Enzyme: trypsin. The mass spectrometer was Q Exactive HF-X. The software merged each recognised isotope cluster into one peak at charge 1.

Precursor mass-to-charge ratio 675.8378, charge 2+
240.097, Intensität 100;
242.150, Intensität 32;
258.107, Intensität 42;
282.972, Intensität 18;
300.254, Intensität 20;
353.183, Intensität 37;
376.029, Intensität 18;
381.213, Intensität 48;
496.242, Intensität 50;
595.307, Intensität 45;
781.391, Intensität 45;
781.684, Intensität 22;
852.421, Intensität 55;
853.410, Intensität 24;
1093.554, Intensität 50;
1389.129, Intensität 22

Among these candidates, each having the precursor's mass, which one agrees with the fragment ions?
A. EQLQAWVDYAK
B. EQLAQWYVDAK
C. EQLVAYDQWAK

Choice A, EQLQAWVDYAK. b and y ion matches: 7 for A, 4 for B and 2 for C.

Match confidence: 99%
Annotation: 240.097 (b2-H2O); 242.150 (int. QL); 258.107 (b2); 353.183 (b3-H2O); 381.213 (y3); 496.242 (y4); 595.307 (y5); 781.391 (y6); 852.421 (y7); 1093.554 (y9)